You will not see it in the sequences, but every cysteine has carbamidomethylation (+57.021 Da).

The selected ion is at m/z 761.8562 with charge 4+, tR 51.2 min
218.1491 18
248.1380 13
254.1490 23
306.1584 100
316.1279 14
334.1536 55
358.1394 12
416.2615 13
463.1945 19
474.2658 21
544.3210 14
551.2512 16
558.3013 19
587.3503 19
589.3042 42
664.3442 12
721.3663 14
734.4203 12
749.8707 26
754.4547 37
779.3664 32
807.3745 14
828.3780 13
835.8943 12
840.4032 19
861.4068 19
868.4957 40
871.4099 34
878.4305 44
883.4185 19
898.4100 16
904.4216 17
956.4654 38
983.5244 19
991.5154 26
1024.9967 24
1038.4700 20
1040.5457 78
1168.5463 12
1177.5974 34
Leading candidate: FWEVM(+15.99)SAEHGIAGDGTYHGDNPLQLQR
Confidence: 0.99
Mass error: +2.4 ppm
Share of listed intensity explained: 70%
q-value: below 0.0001
Protein match: Tubulin beta chain (Q5G928)
Location: 13-39
Organism: Phaeodactylum tricornutum
Precursor neutral mass: 3043.396 Da
Peak labels:
306.1584 → a2
1040.5457 → y9
334.1536 → b2
589.3042 → y10++
868.4957 → y7
956.4654 → y18++
754.4547 → y6
1177.5974 → y10
871.4099 → y16++
779.3664 → y22+++
749.8707 → y13++
1024.9967 → y19++
861.4068 → y24+++
983.5244 → y8
463.1945 → b3
904.4216 → y25+++
807.3745 → y14++
721.3663 → y12++
544.3210 → y4
316.1279 → internal-WE
828.3780 → y23+++
416.2615 → y3
835.8943 → y15++
1168.5463 → y22++

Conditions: Source species: Phaeodactylum tricornutum. Experimental condition: material: cells. The peptides come from proteins digested with trypsin. Instrument of acquisition: Q Exactive Plus.